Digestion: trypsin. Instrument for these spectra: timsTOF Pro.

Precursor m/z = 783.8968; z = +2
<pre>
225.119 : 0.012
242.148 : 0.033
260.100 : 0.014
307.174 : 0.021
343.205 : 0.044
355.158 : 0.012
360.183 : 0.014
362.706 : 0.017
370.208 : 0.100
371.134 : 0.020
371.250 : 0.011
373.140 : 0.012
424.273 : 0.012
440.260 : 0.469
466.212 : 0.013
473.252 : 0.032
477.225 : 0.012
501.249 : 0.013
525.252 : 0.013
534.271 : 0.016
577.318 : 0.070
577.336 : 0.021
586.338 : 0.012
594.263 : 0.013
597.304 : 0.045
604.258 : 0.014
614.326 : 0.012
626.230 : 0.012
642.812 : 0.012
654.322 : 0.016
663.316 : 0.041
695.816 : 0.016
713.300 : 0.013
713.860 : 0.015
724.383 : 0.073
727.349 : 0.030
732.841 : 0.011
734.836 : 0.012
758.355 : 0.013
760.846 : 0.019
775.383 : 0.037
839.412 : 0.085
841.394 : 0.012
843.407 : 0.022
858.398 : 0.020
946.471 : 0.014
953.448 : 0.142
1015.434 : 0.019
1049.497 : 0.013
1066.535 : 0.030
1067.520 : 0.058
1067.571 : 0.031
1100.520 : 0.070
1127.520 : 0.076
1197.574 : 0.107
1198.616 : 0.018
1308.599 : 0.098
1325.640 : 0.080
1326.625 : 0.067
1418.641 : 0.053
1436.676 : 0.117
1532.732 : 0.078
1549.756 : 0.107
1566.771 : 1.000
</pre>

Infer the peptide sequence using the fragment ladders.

The neutral mass of the precursor (m/z 783.8968, 2+) is 1565.779 Da.

y-ion ladder, read starting at the C-terminus, from H2O plus a proton (19.018):
y(n) 343.205: +324.187 = a gap, not read here
y(n) 440.260: +97.055 = P
y(n) 577.318: +137.058 = H
y(n) 724.383: +147.065 = F
y(n) 839.412: +115.029 = D
y(n) 953.448: +114.036 = N
y(n) 1066.535: +113.087 = L/I
y(n) 1197.574: +131.039 = M
y(n) 1325.640: +128.066 = Q
Going from the last y ion to the whole peptide (MH+): 241.15 = maybe L/I + Q; order not shown

b ladder (N-terminus first), start = proton (1.007):
b2 242.148: +241.141 = maybe L/I + Q; order not shown
b3 370.208: +128.060 = Q
b4 501.249: +131.041 = M
b5 614.326: +113.077 = L/I
b7 843.407: +229.081 = maybe D + N; order not shown
b9 1127.520: +284.113 = maybe F + H, or H + M(+15.99); order not shown

Partial sequence: <gap 241.141>QMLNDFHP<gap 324.187>. Mass does not tell L from I, so L stands for either.

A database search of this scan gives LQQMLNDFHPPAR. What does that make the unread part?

Gap 241.141 -> LQ (241.143)
Gap 324.187 -> PAR (324.191)
The whole peptide comes to 1565.777 Da, against 1565.779 measured.

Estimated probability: 99%
Annotated peaks: 225.119 (b2-NH3+), 242.148 (b2+), 343.205 (y3+), 370.208 (b3+), 440.260 (y4+), 473.252 (a4+), 477.225 (y8++), 501.249 (b4+), 525.252 (y9-NH3++), 577.318 (y5+), 586.338 (a5+), 597.304 (b5-NH3+), 614.326 (b5+), 654.322 (y11-H2O++), 663.316 (y11++), 724.383 (y6+), 727.349 (y12++), 775.383 (prec-NH3++), 839.412 (y7+), 843.407 (b7+), 953.448 (y8+), 1049.497 (y9-NH3+), 1066.535 (y9+), 1127.520 (b9+), 1197.574 (y10+), 1308.599 (y11-NH3+), 1325.640 (y11+), 1436.676 (y12-NH3+), 1566.771 (prec+)